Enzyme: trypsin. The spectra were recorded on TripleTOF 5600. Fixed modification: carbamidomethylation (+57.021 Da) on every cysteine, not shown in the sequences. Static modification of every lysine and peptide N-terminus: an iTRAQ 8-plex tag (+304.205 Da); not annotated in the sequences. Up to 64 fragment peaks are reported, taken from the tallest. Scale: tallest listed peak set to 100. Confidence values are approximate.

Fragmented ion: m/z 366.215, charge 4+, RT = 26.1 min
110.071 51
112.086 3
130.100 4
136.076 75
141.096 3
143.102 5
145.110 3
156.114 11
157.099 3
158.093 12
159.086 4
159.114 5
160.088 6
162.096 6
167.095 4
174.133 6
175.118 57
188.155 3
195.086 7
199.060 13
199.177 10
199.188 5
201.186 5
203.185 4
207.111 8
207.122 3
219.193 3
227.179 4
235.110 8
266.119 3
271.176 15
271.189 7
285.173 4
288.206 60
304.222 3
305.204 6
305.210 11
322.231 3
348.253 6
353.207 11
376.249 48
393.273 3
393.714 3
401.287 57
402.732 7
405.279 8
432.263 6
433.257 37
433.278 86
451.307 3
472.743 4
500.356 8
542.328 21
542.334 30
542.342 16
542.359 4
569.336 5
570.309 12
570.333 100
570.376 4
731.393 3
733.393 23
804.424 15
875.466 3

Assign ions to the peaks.
- 175.118: y1
- 288.206: y2
- 401.287: y3
- 500.356: y4
- 376.249: b1
- 433.278: b2
- 570.333: b3
- 733.393: b4
- 804.424: b5
- 875.466: b6
- 158.093: y1-NH3
- 271.176: y2-NH3
- 393.714: b5-H2O++
- 472.743: b7-H2O++
- 348.253: a1
- 405.279: a2
- 542.334: a3
- 195.086: int. GH
- 207.111: int. YA-CO
- 235.110: int. YA
- 110.071: imm. H
- 112.086: imm. R-NH3
- 136.076: imm. Y
- 305.210: tag ion

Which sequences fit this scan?
AGHYAASVIIR
Estimated probability: 99%